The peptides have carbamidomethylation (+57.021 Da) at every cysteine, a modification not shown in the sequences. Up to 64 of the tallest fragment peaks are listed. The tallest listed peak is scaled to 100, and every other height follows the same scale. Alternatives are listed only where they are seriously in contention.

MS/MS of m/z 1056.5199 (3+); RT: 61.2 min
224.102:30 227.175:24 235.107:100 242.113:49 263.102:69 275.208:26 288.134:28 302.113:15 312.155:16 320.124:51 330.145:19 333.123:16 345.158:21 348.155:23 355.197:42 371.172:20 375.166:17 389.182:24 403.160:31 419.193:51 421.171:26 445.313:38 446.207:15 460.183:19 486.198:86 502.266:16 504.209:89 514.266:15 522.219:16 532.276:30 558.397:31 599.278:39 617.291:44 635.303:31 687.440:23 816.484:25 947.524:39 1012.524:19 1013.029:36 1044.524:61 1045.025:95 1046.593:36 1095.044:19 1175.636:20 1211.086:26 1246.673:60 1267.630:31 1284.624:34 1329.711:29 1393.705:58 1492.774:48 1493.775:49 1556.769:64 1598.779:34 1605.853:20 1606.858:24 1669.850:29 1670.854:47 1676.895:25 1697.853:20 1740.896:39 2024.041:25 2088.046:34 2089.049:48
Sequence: DFGTTILACTPSYALYM(ox)AEVMEELGIKK (prob. 0.99)
Calculated monoisotopic mass: 3166.5276 Da
Intensity explained: 76%
Cleavages seen: 20 of 27
Precursor neutral mass: 3166.538 Da
Order taken from the database: D1-F2, L7-C9, P11-Y13, G25-I26
Marked peaks: a2 = 235.107; y18++ iso1 = 1045.025; b5-H2O = 504.209; b2 = 263.102; y13 = 1556.769; y18++ = 1044.524; y11 = 1246.673; y12 = 1393.705; b3 = 320.124; internal PSYA = 419.193; y13-CH4SO iso1 = 1493.775; y18 iso1 = 2089.049; y13-CH4SO = 1492.774; y14 iso1 = 1670.854; b6-H2O = 617.291; y8 = 947.524; y15 = 1740.896; y4 = 445.313; y18-CH4SO++ iso1 = 1013.029; y9 = 1046.593; y18 = 2088.046; y5 = 558.397; b4-H2O = 403.160; b6 = 635.303; internal PSYAL = 532.276; y12-CH4SO = 1329.711; y14 = 1669.850; y2 = 275.208; b4 = 421.171; y18-CH4SO = 2024.041; y7 = 816.484; y15-CH4SO = 1676.895; internal IL = 227.175; y14-CH4SO iso1 = 1606.858; y6 = 687.440; internal PSY = 348.155; internal LAC = 345.158; y14-CH4SO = 1605.853; y10 = 1175.636; internal PSY-H2O = 330.145; y19++ = 1095.044; y18-CH4SO++ = 1012.524; internal ACT = 333.123; b5 = 522.219; b3-H2O = 302.113; internal LACT = 446.207

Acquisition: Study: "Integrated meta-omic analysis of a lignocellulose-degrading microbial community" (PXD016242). Recorded for this sample: organism: SEM1b microbial consortium (Ruminiclostridium thermocellum, Coprothermobacter proteolyticus, Methanothermobacter thermautotrophicus and others); material: cells from culture; medium: spruce cellulose medium; time: 13 h. Proteins were digested with trypsin. MS/MS on Q Exactive, fragmentation by HCD.